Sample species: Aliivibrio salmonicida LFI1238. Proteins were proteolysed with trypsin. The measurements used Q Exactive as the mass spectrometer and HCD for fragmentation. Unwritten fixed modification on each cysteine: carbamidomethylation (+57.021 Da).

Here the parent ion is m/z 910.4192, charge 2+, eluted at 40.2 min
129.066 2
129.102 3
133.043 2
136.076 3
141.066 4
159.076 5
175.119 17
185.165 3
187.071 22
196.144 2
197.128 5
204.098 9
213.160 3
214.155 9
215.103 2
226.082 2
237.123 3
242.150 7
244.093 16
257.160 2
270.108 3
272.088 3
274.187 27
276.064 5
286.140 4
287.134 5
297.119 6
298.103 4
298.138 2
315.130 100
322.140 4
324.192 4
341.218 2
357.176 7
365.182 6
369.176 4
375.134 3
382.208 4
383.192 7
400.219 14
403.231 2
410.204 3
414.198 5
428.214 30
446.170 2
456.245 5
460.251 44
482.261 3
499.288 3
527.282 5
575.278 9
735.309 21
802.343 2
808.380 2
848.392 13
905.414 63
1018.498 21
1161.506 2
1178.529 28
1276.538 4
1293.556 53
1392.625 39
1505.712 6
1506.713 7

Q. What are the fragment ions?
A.
- y1, 175.119
- y2, 274.187
- y3, 403.231
- y4, 460.251
- y5, 575.278
- y6, 735.309
- y7, 848.392
- y8, 905.414
- y9, 1018.498
- y10, 1178.529
- y11, 1293.556
- y12, 1392.625
- y13, 1505.712
- b2, 187.071
- b3, 315.130
- b4, 428.214
- b5, 527.282
- b7, 802.343
- y2-NH3, 257.160
- y10-NH3, 1161.506
- y11-NH3, 1276.538
- y14-H2O 2+, 808.380
- b3-H2O, 297.119
- b3-NH3, 298.103
- b4-H2O, 410.204
- a2, 159.076
- a3, 287.134
- a4, 400.219
- a5, 499.288
- IV-CO internal, 185.165
- IV internal, 213.160
- QI-CO internal, 214.155
- VD internal, 215.103
- QI internal, 242.150
- DQ internal, 244.093
- DC internal, 276.064
- GEV internal, 286.140
- QIV internal, 341.218
- DQI internal, 357.176
- VDC internal, 375.134
- DCLG internal, 446.170
- DQIV internal, 456.245
- imm C(cam), 133.043
- y13 iso1, 1506.713

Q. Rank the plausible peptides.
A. ADQIVDCLGLCDGEVR
Conf.: 99%